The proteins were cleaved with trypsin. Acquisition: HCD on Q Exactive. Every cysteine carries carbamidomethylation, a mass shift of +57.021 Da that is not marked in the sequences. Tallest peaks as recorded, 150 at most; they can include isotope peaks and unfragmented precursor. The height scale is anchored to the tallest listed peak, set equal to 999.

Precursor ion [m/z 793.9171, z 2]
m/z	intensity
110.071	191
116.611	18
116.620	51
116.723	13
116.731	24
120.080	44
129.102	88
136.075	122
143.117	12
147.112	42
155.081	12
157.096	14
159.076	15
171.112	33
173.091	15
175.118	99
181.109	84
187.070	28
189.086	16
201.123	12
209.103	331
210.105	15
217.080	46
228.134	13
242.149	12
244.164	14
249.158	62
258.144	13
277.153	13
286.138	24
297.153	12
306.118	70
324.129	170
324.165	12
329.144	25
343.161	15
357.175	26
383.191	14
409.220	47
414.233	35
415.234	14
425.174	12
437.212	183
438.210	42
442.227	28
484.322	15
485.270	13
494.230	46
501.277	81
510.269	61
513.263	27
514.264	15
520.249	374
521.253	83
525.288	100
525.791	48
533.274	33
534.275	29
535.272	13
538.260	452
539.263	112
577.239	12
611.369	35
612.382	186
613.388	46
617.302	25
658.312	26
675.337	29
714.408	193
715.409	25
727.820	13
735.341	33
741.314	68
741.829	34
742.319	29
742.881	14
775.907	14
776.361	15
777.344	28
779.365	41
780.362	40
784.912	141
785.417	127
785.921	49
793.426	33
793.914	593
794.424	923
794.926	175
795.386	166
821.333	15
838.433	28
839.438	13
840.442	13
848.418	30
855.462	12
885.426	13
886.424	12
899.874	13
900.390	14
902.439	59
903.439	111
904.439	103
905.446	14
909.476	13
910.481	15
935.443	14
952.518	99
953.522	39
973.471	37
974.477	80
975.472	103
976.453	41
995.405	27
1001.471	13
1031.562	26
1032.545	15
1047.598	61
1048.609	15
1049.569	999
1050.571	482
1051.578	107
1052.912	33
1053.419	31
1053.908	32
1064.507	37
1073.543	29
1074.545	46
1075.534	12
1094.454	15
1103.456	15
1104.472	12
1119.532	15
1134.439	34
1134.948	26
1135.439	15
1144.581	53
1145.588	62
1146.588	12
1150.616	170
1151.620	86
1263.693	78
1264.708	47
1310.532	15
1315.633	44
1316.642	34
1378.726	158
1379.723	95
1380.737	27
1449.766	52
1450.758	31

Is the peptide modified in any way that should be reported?
None to report.

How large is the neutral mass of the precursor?
Result 1585.820 Da; calc: (m/z − 1.00728) × 2.

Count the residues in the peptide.
A total of 15 residues.

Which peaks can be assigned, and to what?
175.12: y1 +R; 484.32: y4 +PIV; 612.38: y5 +Q; 855.46: y8 +GAD; 952.52: y9 +P; 1049.57: y10 +P; 525.29: y10++; 1150.62: y11 +T; 1263.69: y12 +L; 1378.73: y13 +D; 1449.77: y14 +A; 209.10: b2 +HA; 324.13: b3 +D; 437.21: b4 +L; 538.26: b5 +T; 838.43: y8-NH3; 1031.56: y10-H2O; 1032.55: y10-NH3; 306.12: b3-H2O; 520.25: b5-H2O; 617.30: b6-H2O; 181.11: a2; 409.22: a4; 510.27: a5; 784.91: p-H2O++; 793.91: p++; 155.08: internal PG; 159.08: internal AD-CO; 187.07: internal AD; 110.07: immonium H; 210.11: b2 isotope; 521.25: b5-H2O isotope; 525.79: y10++ isotope; 539.26: b5 isotope; 613.39: y5 isotope; 785.42: p-H2O++ isotope; 785.92: p-H2O++ 2nd isotope; 839.44: y8-NH3 isotope; 840.44: y8-NH3 2nd isotope; 953.52: y9 isotope; 1050.57: y10 isotope; 1051.58: y10 2nd isotope; 1151.62: y11 isotope; 1379.72: y13 isotope; 1380.74: y13 2nd isotope; 1450.76: y14 isotope

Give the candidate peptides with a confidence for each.
HADLTPPGADQPIVR
Conf.: 0.99

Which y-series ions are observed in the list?
y1, y4, y5, y8, y9, y10, y11, y12, y13 and y14.

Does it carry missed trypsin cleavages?
The peptide contains none.